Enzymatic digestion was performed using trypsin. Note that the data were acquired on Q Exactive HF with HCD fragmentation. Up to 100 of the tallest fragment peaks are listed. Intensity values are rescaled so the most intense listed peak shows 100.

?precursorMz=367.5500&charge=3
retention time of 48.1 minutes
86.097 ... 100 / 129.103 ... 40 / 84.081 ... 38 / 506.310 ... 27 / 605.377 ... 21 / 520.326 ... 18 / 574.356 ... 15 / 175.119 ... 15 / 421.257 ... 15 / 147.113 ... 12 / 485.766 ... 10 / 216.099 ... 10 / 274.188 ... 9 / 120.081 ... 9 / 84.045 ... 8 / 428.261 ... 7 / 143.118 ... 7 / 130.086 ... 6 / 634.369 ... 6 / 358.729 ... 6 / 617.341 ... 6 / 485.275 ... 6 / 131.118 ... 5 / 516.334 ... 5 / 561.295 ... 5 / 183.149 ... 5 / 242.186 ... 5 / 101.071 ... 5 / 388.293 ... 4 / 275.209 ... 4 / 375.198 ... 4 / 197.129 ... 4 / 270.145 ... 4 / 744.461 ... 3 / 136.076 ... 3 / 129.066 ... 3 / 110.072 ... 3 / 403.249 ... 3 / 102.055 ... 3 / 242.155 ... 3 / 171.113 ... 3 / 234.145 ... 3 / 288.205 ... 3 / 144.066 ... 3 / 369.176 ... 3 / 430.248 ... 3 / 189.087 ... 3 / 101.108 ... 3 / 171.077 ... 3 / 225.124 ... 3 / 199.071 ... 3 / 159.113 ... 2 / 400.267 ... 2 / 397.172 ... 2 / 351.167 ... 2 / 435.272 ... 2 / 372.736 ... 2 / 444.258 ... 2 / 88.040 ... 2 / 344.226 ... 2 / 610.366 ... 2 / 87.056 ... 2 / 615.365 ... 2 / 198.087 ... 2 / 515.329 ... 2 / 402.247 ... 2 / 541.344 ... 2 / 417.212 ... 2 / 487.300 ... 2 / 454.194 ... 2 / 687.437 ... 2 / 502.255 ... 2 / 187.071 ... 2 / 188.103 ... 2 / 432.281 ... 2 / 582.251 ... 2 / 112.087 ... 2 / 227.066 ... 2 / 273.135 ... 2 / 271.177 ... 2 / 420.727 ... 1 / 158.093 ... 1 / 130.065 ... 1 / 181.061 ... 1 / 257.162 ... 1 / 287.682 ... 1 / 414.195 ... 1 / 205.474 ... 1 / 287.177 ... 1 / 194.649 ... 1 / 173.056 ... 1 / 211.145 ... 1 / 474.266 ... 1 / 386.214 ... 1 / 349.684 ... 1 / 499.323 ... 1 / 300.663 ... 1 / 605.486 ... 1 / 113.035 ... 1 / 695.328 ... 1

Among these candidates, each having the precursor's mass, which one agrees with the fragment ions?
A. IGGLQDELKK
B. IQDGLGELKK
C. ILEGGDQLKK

B, sequence IQDGLGELKK. Matching b and y ions: 5 for A, 12 for B and 4 for C.

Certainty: very high
Peak identities:
- 84.05: imm(E-H2O)
- 84.08: imm(K-NH3)
- 86.10: imm(L/I)
- 88.04: imm(D)
- 101.07: imm(Q)
- 101.11: imm(K)
- 102.06: imm(E)
- 129.10: y1-H2O
- 130.09: y1-NH3
- 147.11: y1
- 194.65: y3²⁺
- 225.12: b2-NH3
- 275.21: y2
- 287.68: y5²⁺
- 344.23: y6²⁺
- 372.74: y7²⁺
- 388.29: y3
- 397.17: b4-NH3
- 414.20: b4
- 430.25: y8²⁺
- 485.28: y9-H2O²⁺
- 485.77: y9-NH3²⁺
- 499.32: y4-H2O
- 574.36: y5
- 687.44: y6
- 695.33: b7-H2O
- 744.46: y7